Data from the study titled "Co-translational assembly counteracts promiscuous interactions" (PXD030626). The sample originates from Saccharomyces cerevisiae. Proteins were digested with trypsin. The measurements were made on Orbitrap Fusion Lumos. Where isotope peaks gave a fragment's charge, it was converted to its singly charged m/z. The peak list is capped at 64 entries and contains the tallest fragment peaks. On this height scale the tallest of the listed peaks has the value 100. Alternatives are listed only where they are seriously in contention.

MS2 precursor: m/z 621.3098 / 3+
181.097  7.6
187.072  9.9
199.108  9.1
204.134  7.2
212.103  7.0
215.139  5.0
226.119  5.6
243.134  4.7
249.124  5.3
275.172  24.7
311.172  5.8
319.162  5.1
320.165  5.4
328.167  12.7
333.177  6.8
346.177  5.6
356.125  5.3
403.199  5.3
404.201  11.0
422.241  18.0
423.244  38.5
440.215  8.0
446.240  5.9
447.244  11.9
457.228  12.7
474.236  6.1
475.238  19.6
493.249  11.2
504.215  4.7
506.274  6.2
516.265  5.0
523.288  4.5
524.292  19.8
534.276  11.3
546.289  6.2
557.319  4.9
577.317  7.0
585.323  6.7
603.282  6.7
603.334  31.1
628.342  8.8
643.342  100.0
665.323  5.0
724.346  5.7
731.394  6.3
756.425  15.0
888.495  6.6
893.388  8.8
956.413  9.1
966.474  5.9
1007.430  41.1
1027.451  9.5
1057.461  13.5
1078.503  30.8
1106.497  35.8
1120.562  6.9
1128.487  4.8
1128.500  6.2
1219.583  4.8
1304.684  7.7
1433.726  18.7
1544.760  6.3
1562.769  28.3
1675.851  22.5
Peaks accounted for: 204.134 [y2], 333.177 [y3], 546.289 [y5], 643.342 [y6], 756.425 [y7], 1120.562 [y10], 1304.684 [y12], 1433.726 [y13], 1562.769 [y14], 1675.851 [y15], 187.072 [b2], 893.388 [b8], 1007.430 [b9], 1106.497 [b10], 1219.583 [b11], 1544.760 [y14-H2O], 724.346 [b7-H2O], 1078.503 [a10], 212.103 [PN internal], 215.139 [EI-CO internal], 243.134 [EI internal], 311.172 [PNV internal], 440.215 [PNVE internal]
Proposed peptide: GEIEEAIENVLPNVEGK, carrying a sodium ion in place of a proton (+21.982 Da) at an undetermined site (very likely, 90%)
Protein match: Coatomer subunit beta' (SEC27, P41811)
Position in protein: 613-629
Taxon: Saccharomyces cerevisiae
Observed mass: 1860.908 Da